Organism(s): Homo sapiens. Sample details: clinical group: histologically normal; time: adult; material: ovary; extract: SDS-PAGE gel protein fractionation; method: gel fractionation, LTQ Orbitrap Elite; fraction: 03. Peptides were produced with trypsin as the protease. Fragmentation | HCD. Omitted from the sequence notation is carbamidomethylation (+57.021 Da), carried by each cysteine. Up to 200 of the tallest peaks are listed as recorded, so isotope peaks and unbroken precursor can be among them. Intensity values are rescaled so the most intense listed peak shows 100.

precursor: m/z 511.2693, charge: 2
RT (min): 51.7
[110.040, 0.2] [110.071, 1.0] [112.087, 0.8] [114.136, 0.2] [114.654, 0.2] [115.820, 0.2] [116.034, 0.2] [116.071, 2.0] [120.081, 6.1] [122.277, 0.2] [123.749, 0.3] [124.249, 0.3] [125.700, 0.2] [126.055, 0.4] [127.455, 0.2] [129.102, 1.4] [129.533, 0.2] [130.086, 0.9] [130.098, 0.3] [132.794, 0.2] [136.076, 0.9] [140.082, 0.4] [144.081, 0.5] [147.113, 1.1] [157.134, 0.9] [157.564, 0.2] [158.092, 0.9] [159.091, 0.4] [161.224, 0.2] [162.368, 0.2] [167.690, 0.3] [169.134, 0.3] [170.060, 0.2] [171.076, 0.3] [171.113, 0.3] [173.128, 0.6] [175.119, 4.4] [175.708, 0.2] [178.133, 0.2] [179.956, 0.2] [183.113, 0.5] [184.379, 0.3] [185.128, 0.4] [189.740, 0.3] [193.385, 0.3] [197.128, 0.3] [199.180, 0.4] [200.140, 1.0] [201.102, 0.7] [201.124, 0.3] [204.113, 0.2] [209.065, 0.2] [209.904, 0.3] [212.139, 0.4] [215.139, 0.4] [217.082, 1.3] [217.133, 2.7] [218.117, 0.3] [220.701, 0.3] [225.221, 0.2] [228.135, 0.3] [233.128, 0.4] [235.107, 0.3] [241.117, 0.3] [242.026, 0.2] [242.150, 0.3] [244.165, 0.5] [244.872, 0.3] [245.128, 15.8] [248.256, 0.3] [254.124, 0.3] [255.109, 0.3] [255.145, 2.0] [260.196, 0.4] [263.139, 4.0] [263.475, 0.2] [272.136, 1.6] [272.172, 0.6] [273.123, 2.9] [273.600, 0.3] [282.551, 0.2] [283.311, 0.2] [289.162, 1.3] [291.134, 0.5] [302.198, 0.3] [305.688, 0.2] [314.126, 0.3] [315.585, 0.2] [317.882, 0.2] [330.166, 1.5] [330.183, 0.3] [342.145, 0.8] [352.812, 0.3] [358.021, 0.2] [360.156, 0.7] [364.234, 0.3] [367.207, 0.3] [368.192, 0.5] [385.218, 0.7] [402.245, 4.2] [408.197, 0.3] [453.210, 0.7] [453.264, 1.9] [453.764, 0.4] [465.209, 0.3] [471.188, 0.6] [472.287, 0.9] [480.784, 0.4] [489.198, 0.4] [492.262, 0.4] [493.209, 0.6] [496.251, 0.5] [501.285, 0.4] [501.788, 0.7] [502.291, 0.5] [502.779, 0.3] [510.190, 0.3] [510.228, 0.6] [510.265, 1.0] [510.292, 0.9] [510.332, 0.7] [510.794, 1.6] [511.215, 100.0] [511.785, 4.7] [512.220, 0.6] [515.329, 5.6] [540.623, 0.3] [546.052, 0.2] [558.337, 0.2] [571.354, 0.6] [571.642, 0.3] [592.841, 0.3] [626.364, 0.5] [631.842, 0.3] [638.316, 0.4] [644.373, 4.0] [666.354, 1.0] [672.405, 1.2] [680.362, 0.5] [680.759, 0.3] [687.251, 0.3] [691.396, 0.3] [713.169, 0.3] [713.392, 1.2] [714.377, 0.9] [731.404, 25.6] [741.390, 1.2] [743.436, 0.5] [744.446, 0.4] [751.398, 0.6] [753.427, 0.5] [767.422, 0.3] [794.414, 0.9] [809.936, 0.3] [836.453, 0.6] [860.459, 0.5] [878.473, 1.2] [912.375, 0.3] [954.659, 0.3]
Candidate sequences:
1. [+42.0106]-TFSEILNR - 99%
Modified residues: acetylation on the N-terminus
Matched intensity: 29%
From protein: Cytoplasmic dynein 1 heavy chain 1 (DYNC1H1, Q14204)
Residues: 873-880
Protein's organism: Homo sapiens
Measured neutral mass: 1020.524 Da
Order not shown by the fragments: none
Fragment ions: 112.087 -> Imm-R-NH3, 116.071 -> a1, 120.081 -> Imm-F, 158.092 -> y1-NH3, 175.119 -> y1, 200.140 -> internal LN-CO, 217.082 -> internal SE, 228.135 -> internal LN, 235.107 -> internal FS, 263.139 -> a2, 272.136 -> y2-NH3, 273.123 -> b2-H2O, 289.162 -> y2, 291.134 -> b2, 330.166 -> internal SEI, 360.156 -> b3-H2O, 385.218 -> y3-NH3, 402.245 -> y3, 489.198 -> b4-H2O, 515.329 -> y4, 626.364 -> y5-H2O, 644.373 -> y5, 713.392 -> y6-H2O, 714.377 -> y6-NH3, 731.404 -> y6, 860.459 -> y7-H2O, 878.473 -> y7